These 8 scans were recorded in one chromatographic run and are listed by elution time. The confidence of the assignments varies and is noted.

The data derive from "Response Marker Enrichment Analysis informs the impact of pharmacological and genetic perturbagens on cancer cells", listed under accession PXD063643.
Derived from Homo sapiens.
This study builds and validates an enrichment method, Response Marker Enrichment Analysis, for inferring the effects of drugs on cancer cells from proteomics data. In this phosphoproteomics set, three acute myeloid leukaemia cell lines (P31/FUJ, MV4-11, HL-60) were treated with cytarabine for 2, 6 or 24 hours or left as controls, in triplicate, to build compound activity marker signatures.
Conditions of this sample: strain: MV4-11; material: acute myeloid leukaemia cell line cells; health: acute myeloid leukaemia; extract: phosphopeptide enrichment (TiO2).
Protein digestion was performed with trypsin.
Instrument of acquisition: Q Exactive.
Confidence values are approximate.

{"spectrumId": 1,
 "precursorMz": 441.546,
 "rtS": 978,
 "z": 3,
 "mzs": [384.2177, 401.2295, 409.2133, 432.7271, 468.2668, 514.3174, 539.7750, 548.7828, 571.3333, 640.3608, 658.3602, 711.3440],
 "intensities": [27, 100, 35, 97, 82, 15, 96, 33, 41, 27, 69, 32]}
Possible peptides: {"RPFLGSHS[Phospho]VDK": 0.70, "RPFLGS[Phospho]HSVDK": 0.30}
Positional isomers that this scan does not fully resolve.
Peak labels (best match):
b3	401.2295
b8-98^2	432.7271
b4	514.3174
b10-98^2	539.7750
b5	571.3333
b6-18	640.3608
b6	658.3602
y7-98	711.3440

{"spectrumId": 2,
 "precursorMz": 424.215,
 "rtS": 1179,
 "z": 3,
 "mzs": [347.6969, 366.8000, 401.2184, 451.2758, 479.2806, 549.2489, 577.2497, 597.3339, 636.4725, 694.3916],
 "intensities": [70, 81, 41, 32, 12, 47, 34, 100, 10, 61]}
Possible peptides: {"RGS[Phospho]PVPPVPER": 0.90}
PTMs: phosphorylation on S3; Formula: C52H88N17O18P; Monoisotopic mass: 1269.6231 Da; Order taken from the database: R1-V5, P7-V8, P9-R11
Peak labels:
y6^2	347.6969
y3	401.2184
b5-98	479.2806
y10-17^2	549.2489
b5	577.2497
y5	597.3339
y6	694.3916

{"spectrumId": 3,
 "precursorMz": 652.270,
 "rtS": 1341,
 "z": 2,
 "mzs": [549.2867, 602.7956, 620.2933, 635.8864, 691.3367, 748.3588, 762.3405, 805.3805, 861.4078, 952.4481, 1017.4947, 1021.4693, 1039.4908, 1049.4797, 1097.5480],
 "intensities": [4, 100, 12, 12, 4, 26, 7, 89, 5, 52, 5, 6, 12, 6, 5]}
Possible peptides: {"S[Phospho]PSFGGASEASAR": 0.95}
PTMs: phosphorylation on S1; Formula: C50H79N16O23P; Monoisotopic mass: 1302.5242 Da; Order taken from the database: S1-S3, A7-R13
Peak labels:
y7	691.3367
y8	748.3588
y9	805.3805
y10	952.4481
y11-18	1021.4693

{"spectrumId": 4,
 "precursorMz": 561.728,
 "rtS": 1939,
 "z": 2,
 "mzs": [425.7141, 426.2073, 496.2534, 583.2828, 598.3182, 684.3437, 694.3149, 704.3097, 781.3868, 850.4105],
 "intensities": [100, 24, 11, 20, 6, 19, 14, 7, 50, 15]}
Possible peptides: {"SSS[Phospho]PTSYWK": 0.95}
PTMs: phosphorylation on S3; Formula: C47H68N11O19P; Monoisotopic mass: 1121.4431 Da; Order taken from the database: S1-S3, Y7-K9
Peak labels:
y7-98^2	425.7141
y3	496.2534
y4	583.2828
y5	684.3437
y6	781.3868
y7-98	850.4105

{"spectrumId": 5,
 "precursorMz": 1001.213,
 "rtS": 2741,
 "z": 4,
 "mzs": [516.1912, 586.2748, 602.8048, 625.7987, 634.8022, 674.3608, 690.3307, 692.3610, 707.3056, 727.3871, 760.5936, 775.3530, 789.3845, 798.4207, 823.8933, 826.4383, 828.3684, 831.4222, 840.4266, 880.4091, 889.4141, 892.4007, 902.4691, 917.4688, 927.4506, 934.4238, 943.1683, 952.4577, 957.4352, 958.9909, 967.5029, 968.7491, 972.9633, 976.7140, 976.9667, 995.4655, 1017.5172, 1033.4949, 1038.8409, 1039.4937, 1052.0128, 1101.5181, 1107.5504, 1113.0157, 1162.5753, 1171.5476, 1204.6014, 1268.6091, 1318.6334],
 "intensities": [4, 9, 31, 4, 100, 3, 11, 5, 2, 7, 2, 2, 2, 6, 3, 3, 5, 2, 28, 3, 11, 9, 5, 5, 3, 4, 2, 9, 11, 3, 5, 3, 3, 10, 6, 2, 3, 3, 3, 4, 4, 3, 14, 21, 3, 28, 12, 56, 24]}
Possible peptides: {"NS[Phospho]PVTKT[Phospho]PPRDLPTIPGVTSPSSDEPPM[Oxidation]EASQSHLR": 0.70, "NS[Phospho]PVT[Phospho]KTPPRDLPTIPGVTSPSSDEPPM[Oxidation]EASQSHLR": 0.05, "NSPVT[Phospho]KT[Phospho]PPRDLPTIPGVTSPSSDEPPM[Oxidation]EASQSHLR": 0.05, "NS[Phospho]PVTKTPPRDLPT[Phospho]IPGVTSPSSDEPPM[Oxidation]EASQSHLR": 0.05}
Positional isomers that this scan does not fully resolve.
Peak labels (best match):
internal-PSSDE	516.1912
y10^2	586.2748
y11-64^2	602.8048
y11-18^2	625.7987
y11^2	634.8022
y12-18^2	690.3307
b6	707.3056
y6	727.3871
y7	798.4207
b15-98^2	840.4266
b15-18^2	880.4091
b15^2	889.4141
y16^2	892.4007
b17-98^2	917.4688
y8	927.4506
b17-18^2	957.4352
precursor-98^4	976.7140
precursor-98^4 13C	976.9667
b19-98^2	1017.5172
y29^3	1038.8409
b20-17^2	1101.5181
y10-64	1107.5504
y21^2	1113.0157
y10	1171.5476
y11-64	1204.6014
y11	1268.6091
b25-98^2	1318.6334

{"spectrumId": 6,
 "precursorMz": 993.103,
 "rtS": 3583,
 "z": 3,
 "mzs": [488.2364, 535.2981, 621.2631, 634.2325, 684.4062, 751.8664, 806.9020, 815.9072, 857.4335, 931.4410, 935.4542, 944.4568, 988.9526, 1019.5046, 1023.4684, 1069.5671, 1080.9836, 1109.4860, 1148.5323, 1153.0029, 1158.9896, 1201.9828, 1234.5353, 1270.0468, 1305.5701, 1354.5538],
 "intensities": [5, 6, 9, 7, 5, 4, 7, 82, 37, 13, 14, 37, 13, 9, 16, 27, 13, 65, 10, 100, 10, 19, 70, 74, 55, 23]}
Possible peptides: {"GLVAAYSGDS[Phospho]DNEEELVERLESEEEK": 0.90}
PTMs: phosphorylation on S10; Formula: C120H190N31O55P; Monoisotopic mass: 2976.2761 Da; Order taken from the database: G1-V3, A4-Y6, S7-S10, N12-V17, R19-E21, S22-K26
Peak labels:
y5	621.2631
y15^2	931.4410
y16^2	988.9526
y8	1019.5046
y17-98^2	1023.4684
y18-98^2	1080.9836
y19-98^2	1109.4860
y9	1148.5323
y20-98^2	1153.0029
y20^2	1201.9828
y21-98^2	1234.5353
y22-98^2	1270.0468
y23-98^2	1305.5701
y23^2	1354.5538

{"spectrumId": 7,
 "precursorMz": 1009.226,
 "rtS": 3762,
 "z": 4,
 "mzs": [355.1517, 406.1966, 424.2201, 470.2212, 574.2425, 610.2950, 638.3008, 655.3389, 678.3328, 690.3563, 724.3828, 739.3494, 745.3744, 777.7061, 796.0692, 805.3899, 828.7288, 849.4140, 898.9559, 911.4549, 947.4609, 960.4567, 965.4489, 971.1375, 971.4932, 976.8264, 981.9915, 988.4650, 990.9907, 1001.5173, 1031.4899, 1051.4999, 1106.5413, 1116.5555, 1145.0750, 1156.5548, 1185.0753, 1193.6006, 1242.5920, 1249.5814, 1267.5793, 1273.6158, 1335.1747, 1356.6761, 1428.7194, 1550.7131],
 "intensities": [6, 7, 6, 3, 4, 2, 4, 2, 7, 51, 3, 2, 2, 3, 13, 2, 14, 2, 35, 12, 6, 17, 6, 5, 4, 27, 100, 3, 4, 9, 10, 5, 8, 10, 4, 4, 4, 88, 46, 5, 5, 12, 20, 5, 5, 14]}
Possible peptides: {"TEAPAPASSTPQEPWPGPTAPS[Phospho]PTSRPPWAVDPAFAER": 0.85}
PTMs: phosphorylation on S22; Formula: C178H262N47O59P; Monoisotopic mass: 4032.8684 Da; Order taken from the database: T1-A5, A7-E13, P14-W15, P16-S22, P23-R26, P27-V31, P33-R38
Peak labels:
internal-PAPAS	424.2201
b5	470.2212
y12^2	678.3328
y6	690.3563
y7	805.3899
y23^3	828.7288
y16^2	898.9559
y18-98^2	981.9915
y21-98^2	1116.5555
y22-98^2	1145.0750
y32^3	1156.5548
y23-98^2	1193.6006
y23^2	1242.5920
b13-18	1249.5814
b13	1267.5793
y25-98^2	1335.1747
b15	1550.7131

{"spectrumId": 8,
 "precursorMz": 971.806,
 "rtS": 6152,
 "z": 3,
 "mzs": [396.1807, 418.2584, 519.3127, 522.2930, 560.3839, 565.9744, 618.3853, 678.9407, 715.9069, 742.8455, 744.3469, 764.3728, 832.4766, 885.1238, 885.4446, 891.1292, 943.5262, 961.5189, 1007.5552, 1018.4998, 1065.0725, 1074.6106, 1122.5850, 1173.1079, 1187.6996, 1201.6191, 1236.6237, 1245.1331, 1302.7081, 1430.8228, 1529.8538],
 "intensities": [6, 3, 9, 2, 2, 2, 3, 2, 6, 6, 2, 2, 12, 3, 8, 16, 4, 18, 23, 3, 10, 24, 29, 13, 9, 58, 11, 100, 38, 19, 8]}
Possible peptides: {"GS[Phospho]SLSGTDDGAQEVVKDILEDVVTSAIK": 0.65, "GSS[Phospho]LSGTDDGAQEVVKDILEDVVTSAIK": 0.35}
Positional isomers that this scan does not fully resolve.
Peak labels (best match):
y5	519.3127
y6	618.3853
y13^2	715.9069
y8	832.4766
y17^2	943.5262
y9	961.5189
y19^2	1007.5552
y20^2	1065.0725
y10	1074.6106
y21^2	1122.5850
y22^2	1173.1079
y11	1187.6996
y23^2	1201.6191
y24-17^2	1236.6237
y24^2	1245.1331
y12	1302.7081
y13	1430.8228